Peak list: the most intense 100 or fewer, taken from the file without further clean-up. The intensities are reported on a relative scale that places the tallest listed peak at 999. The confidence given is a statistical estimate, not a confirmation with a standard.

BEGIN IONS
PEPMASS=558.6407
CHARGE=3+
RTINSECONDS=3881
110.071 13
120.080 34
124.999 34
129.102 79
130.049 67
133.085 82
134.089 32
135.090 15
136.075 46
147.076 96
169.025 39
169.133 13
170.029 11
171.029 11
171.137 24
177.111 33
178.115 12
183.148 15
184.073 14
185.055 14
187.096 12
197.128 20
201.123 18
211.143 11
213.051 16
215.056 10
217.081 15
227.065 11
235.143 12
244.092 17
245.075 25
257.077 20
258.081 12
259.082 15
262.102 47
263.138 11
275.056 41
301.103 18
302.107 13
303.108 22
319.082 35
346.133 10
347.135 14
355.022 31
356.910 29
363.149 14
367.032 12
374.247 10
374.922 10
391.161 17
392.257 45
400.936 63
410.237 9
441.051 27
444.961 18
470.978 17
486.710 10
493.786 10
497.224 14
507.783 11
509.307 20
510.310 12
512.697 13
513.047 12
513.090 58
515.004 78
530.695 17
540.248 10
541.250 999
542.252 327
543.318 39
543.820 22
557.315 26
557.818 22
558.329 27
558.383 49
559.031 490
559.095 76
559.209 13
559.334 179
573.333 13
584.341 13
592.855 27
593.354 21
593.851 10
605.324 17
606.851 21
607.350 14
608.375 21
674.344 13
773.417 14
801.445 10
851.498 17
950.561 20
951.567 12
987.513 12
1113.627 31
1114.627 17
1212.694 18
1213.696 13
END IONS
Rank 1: VPIAQVKDVYVVTDQ
Conf.: firm
Mods: none; Source protein: Transmembrane glycoprotein NMB (GPNMB, Q14956); Residues: 221-235; Observed mass: 1672.900 Da
Annotation: 130.049 -> y1-NH3, 136.075 -> immonium Y, 147.076 -> y1, 169.133 -> a2, 197.128 -> b2, 244.092 -> y2-H2O, 245.075 -> y2-NH3, 262.102 -> y2, 363.149 -> y3, 509.307 -> b5, 510.310 -> b5 13C, 606.851 -> b11²⁺, 607.350 -> b11²⁺ 13C, 608.375 -> b6, 674.344 -> y12-NH3²⁺, 851.498 -> b8, 950.561 -> b9, 951.567 -> b9 13C, 1113.627 -> b10, 1114.627 -> b10 13C, 1212.694 -> b11, 1213.696 -> b11 13C

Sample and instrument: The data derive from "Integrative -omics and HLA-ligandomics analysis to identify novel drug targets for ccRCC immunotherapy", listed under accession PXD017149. Sample organism: Homo sapiens. Sample conditions: material: tumor tissue; clinical group: clear cell renal cell carcinoma; extract: HLA class II peptides (Tü39 and L243 immunoprecipitation). No digest: the peptides were measured without adding a protease. The instrument in this experiment was LTQ Orbitrap; ions were fragmented by HCD.